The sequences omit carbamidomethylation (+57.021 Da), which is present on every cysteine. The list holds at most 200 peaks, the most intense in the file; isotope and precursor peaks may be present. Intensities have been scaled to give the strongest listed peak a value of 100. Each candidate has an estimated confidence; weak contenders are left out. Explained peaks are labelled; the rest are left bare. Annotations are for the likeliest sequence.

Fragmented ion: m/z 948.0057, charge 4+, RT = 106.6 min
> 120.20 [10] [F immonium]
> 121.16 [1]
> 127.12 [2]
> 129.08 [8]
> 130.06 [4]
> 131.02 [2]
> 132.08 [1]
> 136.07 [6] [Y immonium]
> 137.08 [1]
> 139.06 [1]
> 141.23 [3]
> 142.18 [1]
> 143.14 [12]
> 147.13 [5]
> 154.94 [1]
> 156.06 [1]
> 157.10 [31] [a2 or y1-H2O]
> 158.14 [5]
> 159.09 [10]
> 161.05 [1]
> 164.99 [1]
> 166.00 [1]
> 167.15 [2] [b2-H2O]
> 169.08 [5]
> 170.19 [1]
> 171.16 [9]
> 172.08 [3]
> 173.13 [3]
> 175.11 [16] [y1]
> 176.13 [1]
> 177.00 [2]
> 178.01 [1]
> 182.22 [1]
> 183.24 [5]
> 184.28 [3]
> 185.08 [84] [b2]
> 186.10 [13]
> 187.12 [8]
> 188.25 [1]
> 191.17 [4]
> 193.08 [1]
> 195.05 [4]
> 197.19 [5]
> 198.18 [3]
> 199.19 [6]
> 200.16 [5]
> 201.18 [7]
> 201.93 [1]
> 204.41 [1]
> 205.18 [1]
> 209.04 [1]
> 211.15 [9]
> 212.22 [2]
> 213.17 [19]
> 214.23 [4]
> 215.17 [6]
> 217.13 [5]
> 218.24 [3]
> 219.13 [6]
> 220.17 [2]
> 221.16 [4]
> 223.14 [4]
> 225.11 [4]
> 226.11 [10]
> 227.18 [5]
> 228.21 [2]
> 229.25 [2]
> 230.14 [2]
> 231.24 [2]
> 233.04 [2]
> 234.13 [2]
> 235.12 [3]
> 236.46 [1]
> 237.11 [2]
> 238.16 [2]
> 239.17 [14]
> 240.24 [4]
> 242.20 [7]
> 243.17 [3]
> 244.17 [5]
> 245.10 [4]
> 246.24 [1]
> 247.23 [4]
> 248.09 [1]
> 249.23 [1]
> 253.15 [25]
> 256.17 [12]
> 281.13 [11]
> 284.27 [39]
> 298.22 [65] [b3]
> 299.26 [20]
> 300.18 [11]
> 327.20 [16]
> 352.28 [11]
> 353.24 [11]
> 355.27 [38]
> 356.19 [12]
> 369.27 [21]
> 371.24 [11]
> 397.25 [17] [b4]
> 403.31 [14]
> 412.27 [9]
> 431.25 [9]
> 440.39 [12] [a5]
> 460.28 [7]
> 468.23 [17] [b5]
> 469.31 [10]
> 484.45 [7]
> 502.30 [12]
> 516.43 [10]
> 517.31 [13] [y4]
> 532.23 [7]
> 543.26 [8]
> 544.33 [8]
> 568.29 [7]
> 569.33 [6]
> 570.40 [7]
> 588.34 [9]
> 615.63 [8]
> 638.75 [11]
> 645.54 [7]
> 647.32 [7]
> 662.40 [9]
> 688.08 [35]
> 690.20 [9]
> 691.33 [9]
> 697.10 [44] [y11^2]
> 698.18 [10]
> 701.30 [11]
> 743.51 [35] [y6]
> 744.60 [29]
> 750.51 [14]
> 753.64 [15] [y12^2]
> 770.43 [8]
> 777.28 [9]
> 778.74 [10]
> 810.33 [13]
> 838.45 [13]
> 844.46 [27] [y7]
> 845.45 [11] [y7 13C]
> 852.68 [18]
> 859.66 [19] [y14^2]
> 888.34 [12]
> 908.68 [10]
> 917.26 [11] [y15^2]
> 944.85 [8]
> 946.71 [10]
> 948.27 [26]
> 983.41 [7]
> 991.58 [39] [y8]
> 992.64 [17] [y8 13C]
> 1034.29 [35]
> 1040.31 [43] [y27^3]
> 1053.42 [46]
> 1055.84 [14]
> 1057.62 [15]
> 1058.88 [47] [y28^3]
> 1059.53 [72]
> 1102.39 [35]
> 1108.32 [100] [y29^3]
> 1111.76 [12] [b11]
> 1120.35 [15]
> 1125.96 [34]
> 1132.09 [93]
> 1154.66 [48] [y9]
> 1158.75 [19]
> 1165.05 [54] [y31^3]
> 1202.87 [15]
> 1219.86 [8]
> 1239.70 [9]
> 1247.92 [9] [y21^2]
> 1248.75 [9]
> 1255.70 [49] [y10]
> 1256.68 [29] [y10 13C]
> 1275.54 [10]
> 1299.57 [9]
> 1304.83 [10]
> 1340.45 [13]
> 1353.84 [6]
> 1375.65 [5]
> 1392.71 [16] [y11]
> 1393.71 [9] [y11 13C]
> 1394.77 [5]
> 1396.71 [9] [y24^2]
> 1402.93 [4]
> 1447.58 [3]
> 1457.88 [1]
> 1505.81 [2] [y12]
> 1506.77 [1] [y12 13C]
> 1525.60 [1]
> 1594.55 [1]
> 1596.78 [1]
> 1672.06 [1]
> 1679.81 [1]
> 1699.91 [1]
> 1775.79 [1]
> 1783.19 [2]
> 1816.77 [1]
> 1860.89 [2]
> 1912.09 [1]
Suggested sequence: LAIVAFGPQTLALGGREFDDVILHTYFTPETLQR 99%
Modified residues: none; Matched intensity: 38%; Bond coverage: 20 of 33; Order not shown by the fragments: L1-A2, P8-T10, A12-L13, G14-D19, V21-I22, P29-E30, T31-Q33

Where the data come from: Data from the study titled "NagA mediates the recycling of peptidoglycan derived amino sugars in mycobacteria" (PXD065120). organism=Mycolicibacterium smegmatis. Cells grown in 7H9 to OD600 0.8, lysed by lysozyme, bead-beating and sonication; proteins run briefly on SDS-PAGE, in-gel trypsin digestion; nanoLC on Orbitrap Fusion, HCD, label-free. Digestion was done with trypsin. The mass spectrometer used for acquisition was Orbitrap Fusion. Fragment m/z values are accurate only to about 0.5.